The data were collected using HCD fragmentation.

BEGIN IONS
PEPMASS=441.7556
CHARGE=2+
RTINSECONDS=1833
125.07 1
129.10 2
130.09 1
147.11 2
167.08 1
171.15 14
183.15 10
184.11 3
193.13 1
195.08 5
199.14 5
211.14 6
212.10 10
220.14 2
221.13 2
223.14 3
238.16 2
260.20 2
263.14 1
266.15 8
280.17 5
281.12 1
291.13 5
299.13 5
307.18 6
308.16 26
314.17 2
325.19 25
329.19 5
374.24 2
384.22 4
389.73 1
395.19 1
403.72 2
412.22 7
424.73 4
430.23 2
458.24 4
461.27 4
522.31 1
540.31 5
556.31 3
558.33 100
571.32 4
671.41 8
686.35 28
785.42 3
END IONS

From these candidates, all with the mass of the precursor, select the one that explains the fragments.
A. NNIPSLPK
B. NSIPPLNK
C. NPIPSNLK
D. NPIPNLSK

Answer: C, NPIPSNLK. How many b and y ions does each candidate match? 1 for A, 3 for B, 8 for C and 6 for D.

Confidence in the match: confident, 99%
Interpreted peaks: 129.10 y1-H2O | 130.09 y1-NH3 | 147.11 y1 | 183.15 internal-PI-CO | 184.11 a2 | 195.08 b2-NH3 | 211.14 internal-PI | 212.10 b2 | 260.20 y2 | 281.12 internal-PSN-H2O | 299.13 internal-PSN | 307.18 b3-H2O | 308.16 b3-NH3 | 325.19 b3 | 374.24 y3 | 412.22 internal-IPSN | 461.27 y4 | 540.31 y5-H2O | 558.33 y5 | 671.41 y6